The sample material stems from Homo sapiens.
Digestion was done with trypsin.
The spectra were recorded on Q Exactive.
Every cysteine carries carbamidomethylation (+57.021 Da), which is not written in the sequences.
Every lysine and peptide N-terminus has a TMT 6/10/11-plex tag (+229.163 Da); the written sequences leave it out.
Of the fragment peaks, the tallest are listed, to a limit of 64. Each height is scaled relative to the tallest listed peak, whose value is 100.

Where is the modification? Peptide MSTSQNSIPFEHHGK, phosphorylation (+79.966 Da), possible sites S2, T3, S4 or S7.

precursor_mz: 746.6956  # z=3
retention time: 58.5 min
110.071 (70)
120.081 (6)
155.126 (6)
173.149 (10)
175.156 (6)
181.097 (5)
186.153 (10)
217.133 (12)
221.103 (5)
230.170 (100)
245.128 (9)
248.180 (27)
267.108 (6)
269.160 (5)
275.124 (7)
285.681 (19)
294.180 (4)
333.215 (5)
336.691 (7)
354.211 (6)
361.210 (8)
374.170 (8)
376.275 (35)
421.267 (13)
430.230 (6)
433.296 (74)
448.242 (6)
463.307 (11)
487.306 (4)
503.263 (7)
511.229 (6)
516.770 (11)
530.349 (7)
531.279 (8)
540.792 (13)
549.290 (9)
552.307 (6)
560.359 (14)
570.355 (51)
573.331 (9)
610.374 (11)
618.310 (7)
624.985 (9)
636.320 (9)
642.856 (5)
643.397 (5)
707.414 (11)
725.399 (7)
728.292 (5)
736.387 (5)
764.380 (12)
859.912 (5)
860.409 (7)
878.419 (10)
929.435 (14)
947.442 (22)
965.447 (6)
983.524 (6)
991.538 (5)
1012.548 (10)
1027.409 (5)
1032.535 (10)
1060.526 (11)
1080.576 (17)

Ion(s) b4 at 636.320, b5 at 764.380 and b6 at 878.419: match for S7, no match for S4. S7, not T3, is consistent with b3 at 549.290, b5 at 764.380 and b6 at 878.419. The ions b3 at 549.290, b5 at 764.380 and b6 at 878.419 fit S7 and not S2. The modification is placed on S7, which gives MSTSQNS[Phospho]IPFEHHGK.

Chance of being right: 98%
Assigned peaks: 110.07 -> imm H | 120.08 -> imm F | 217.13 -> PF-28 internal | 230.17 -> intact tag | 245.13 -> PF internal | 267.11 -> EH internal | 275.12 -> HH internal | 285.68 -> y3(2+) | 333.22 -> a1 | 354.21 -> y4(2+) | 361.21 -> b1 | 374.17 -> PFE internal | 376.28 -> y1 | 430.23 -> b2-18 | 433.30 -> y2 | 448.24 -> b2 | 511.23 -> PFEH internal | 531.28 -> b3-18 | 540.79 -> y7(2+) | 549.29 -> b3 | 570.36 -> y3 | 618.31 -> b4-18 | 636.32 -> b4 | 707.41 -> y4 | 736.39 -> a5 | 764.38 -> b5 | 860.41 -> b6-18 | 878.42 -> b6 | 947.44 -> b7-98 | 983.52 -> y6 | 1027.41 -> b7-18 | 1060.53 -> b8-98 | 1080.58 -> y7